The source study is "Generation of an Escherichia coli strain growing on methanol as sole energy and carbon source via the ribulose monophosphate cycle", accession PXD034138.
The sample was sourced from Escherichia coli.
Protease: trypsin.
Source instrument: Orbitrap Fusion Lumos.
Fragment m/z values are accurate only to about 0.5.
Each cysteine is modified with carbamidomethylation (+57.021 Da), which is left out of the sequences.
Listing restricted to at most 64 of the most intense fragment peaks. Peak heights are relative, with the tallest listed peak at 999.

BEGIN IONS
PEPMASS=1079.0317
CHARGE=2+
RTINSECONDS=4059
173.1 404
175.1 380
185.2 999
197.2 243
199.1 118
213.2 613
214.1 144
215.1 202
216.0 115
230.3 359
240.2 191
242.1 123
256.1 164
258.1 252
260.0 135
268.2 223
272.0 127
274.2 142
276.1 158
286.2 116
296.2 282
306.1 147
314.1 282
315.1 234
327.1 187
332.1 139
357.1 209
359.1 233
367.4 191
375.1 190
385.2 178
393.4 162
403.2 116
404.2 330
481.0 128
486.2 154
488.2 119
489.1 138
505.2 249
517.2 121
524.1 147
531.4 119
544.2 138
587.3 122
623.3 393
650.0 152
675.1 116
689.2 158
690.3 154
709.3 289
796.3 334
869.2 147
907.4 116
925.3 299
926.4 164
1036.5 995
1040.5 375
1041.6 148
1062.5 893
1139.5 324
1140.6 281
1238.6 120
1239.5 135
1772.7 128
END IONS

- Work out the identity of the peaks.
  276.1 (y2); 404.2 (y3); 505.2 (y4); 709.3 (y6); 796.3 (y7); 925.3 (y8); 1040.5 (y9); 1139.5 (y10); 1238.6 (y11); 1772.7 (y17); 213.2 (b2); 314.1 (b3); 385.2 (b4); 587.3 (b6); 258.1 (y2-H2O); 488.2 (y4-NH3); 907.4 (y8-H2O); 296.2 (b3-H2O); 185.2 (a2); 286.2 (a3); 357.1 (a4); 926.4 (y8 isotope); 1041.6 (y9 isotope); 1140.6 (y10 isotope)

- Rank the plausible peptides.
  VITASDSSGTVVDESGFTKEK
Confidence: near certain

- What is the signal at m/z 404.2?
  mz=404.2; ion=y3; description=the last 3 residues (KEK), charge 1+

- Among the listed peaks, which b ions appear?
  b2, b3, b4 and b6.